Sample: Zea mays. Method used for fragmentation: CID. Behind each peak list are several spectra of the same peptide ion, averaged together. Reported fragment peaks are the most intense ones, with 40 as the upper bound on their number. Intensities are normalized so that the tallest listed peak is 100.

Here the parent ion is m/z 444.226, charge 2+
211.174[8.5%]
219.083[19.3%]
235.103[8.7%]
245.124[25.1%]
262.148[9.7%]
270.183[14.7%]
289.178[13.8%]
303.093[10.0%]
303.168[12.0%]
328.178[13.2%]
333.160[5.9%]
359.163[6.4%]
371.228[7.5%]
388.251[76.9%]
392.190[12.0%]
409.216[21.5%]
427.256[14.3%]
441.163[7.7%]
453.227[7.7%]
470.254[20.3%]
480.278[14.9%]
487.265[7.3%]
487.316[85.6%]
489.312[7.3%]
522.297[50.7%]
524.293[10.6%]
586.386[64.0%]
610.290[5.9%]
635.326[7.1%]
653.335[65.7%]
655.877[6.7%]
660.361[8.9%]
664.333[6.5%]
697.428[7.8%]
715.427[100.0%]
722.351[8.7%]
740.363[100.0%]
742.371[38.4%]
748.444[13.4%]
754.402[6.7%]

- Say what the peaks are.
  m/z 235.103: b(2)
m/z 245.124: y(2)-NH3
m/z 262.148: y(2)
m/z 392.190: y(3)-NH3
m/z 409.216: y(3)
m/z 522.297: y(4)
m/z 635.326: y(5)-H2O
m/z 653.335: y(5)
m/z 722.351: y(6)-H2O
m/z 740.363: y(6)

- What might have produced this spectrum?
  FSMLFSR 99%

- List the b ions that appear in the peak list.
  b2.

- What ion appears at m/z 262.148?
  The m/z 262.148 peak is y(2), meaning the last 2 residues (SR), charge 1+.